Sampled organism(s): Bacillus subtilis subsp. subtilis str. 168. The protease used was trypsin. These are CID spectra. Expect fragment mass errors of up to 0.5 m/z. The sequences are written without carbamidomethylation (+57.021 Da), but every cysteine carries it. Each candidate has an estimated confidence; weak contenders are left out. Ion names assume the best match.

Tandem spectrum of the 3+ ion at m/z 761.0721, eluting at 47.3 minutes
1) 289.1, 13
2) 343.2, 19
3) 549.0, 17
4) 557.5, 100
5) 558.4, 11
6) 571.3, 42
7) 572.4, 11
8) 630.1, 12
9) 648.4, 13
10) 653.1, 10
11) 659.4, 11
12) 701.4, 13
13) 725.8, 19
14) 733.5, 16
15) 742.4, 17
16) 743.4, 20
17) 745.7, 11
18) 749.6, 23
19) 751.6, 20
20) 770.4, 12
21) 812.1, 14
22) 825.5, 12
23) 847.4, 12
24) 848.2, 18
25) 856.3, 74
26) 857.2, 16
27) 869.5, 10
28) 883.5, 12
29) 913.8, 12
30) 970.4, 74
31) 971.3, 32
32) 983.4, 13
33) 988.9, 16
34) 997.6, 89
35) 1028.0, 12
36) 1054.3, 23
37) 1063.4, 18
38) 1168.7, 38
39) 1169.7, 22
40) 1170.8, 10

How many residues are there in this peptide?
20 residues.

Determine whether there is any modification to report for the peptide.
No modification to report.

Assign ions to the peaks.
289.1 y2 +NR; 659.4 y5 +QLE; 557.5 y9++; 856.3 y15++; 913.8 y16++ +D; 970.4 y17++ +L; 1028.0 y18++ +D; 1063.4 y19++ +A; 343.2 b3 +RAD; 571.3 b5 +LD; 770.4 b7 +AQ; 883.5 b8 +L; 1168.7 b11 +VAD; 812.1 b15++; 869.5 y7-NH3; 742.4 a7; 1054.3 b19++ or y19-H2O++; 572.4 b5 iso1; 1169.7 b11 iso1

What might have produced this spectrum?
- RADLDAQLVADNIARQLENR (secure)

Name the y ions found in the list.
y2, y5, y9, y15, y16, y17, y18 and y19.

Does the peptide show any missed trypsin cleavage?
Yes, 2; the enzyme did not cut after R1 and R15.